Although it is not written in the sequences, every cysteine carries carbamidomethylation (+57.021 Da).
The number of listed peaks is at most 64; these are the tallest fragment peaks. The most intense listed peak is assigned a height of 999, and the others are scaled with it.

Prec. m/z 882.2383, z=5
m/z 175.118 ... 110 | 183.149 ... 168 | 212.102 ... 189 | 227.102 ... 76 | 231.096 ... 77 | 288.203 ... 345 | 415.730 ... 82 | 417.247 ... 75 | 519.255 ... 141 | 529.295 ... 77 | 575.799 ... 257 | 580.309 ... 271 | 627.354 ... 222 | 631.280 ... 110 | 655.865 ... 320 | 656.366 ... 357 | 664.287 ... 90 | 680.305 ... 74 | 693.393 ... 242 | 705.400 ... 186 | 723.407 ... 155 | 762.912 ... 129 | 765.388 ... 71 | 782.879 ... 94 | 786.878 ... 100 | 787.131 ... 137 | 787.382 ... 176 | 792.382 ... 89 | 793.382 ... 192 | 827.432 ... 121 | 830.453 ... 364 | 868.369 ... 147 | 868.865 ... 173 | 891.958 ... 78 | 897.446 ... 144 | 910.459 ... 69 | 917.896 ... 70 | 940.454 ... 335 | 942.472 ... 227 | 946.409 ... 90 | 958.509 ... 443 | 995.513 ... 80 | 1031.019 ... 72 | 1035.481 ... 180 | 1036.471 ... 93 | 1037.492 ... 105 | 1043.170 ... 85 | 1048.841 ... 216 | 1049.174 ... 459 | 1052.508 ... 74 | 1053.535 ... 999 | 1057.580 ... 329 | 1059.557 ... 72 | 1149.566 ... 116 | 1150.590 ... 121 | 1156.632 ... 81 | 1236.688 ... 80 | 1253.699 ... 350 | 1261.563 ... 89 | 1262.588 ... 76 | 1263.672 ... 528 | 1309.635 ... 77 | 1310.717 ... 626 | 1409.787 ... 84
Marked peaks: no ion series assigned
Candidate sequences: unidentified
Measured neutral mass: 4406.155 Da

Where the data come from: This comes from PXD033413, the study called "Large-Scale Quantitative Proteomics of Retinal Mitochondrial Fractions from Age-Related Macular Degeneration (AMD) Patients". Organism of origin: Homo sapiens. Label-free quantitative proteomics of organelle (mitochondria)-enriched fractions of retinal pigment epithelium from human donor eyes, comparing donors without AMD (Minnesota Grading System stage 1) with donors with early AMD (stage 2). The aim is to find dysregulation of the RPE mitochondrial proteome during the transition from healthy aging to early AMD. Conditions of this sample: material: retinal pigment epithelium, organelle-enriched fraction; clinical group: early AMD (Minnesota Grading System stage 2). Proteins were proteolysed with trypsin. What were the spectra measured on? Orbitrap Fusion Lumos.